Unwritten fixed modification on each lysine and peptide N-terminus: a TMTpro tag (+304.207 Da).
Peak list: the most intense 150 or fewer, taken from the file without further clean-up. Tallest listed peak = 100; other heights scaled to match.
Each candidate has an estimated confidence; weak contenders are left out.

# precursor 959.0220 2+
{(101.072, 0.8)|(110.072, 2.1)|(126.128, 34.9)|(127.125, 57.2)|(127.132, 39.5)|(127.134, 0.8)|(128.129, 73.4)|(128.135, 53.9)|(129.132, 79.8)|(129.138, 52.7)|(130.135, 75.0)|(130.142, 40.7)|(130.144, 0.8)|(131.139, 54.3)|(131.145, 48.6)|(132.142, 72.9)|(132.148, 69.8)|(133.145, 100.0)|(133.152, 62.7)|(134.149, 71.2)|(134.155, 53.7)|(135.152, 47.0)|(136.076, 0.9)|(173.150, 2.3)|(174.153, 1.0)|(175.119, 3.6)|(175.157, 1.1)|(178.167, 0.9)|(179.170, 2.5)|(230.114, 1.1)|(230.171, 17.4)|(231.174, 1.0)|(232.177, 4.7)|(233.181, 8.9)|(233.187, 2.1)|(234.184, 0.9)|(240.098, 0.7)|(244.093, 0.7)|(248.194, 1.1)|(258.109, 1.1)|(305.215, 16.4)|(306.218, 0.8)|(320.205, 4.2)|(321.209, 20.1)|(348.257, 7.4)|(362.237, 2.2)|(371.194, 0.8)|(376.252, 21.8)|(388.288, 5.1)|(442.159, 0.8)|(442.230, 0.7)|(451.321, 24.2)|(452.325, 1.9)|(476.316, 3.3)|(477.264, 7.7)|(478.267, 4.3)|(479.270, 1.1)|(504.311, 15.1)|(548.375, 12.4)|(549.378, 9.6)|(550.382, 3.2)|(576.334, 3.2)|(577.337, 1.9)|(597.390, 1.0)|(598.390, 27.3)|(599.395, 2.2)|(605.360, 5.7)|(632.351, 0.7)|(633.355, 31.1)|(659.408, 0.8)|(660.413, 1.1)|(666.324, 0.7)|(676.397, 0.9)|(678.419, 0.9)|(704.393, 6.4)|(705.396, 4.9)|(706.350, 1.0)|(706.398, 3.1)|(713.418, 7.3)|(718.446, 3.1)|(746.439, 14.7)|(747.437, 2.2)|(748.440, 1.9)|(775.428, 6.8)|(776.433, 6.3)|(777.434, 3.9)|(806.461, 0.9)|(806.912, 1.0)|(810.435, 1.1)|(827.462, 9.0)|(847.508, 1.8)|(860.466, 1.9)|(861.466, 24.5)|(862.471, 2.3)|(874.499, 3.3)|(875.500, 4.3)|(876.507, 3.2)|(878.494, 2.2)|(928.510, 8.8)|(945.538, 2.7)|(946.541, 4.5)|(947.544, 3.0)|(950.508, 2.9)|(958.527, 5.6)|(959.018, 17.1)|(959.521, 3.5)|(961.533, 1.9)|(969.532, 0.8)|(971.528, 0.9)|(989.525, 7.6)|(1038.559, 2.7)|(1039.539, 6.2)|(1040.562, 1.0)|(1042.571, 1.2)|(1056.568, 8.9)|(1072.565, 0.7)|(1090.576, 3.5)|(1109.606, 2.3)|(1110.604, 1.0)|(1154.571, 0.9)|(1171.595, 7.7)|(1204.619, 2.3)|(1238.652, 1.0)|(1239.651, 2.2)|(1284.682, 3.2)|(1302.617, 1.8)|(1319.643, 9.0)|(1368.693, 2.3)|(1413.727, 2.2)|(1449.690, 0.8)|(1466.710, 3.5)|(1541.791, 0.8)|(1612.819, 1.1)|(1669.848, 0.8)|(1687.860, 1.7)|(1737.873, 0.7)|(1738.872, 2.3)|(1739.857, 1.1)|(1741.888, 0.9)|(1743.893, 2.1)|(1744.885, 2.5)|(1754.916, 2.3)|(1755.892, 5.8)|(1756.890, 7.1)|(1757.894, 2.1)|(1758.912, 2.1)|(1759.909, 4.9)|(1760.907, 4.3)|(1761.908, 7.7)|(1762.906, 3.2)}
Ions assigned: 451.321 [y1 +K], 598.390 [y2 +F], 713.418 [y3 +D], 827.462 [y4 +N], 928.510 [y5 +T], 1056.568 [y6 +Q], 1171.595 [y7 +D], 1284.682 [y8 +I], 1413.727 [y9 +E], 1541.791 [y10 +Q], 376.252 [b1 +A], 504.311 [b2 +Q], 633.355 [b3 +E], 746.439 [b4 +I], 861.466 [b5 +D], 989.525 [b6 +Q], 1090.576 [b7 +T], 1204.619 [b8 +N], 1319.643 [b9 +D], 1466.710 [b10 +F], 810.435 [y4-NH3], 1038.559 [y6-H2O], 1039.539 [y6-NH3], 1154.571 [y7-NH3], 1072.565 [b7-H2O], 1302.617 [b9-NH3], 1449.690 [b10-NH3], 348.257 [a1], 476.316 [a2], 605.360 [a3], 718.446 [a4], 961.533 [a6], 950.508 [p-NH3^2+], 959.018 [p^2+], 230.114 [internal-QT], 240.098 [internal-QE-H2O], 244.093 [internal-DQ], 258.109 [internal-QE], 371.194 [internal-QEI], 101.072 [imm Q], 305.215 [tag ion], 126.128 [reporter], 127.125 [reporter], 127.132 [reporter], 127.134 [reporter], 128.129 [reporter], 128.135 [reporter], 129.132 [reporter], 129.138 [reporter], 130.135 [reporter], 130.142 [reporter], 130.144 [reporter], 131.139 [reporter], 131.145 [reporter], 132.142 [reporter], 132.148 [reporter], 133.145 [reporter], 133.152 [reporter], 134.149 [reporter], 134.155 [reporter], 135.152 [reporter], 306.218 [tag ion iso1], 452.325 [y1 iso1], 599.395 [y2 iso1], 747.437 [b4 iso1], 748.440 [b4 iso2], 862.471 [b5 iso1], 959.521 [p^2+ iso1]
Suggested sequence: AQEIDQTNDFK
Match confidence: almost certain
PTMs: only the fixed ones
Error: +8.2 ppm
Matched intensity: 84%
Bond coverage: 10 of 10
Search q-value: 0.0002
Observed mass: 1916.029 Da
Order not fixed by the main ion series: none

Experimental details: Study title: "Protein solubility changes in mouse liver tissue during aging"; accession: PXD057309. Material from Mus musculus was analysed. Recorded for this sample: run type: fraction series; material: liver; fraction: 22. Proteins were proteolysed with trypsin. The spectra come from Orbitrap Exploris 480, and fragmentation was by HCD.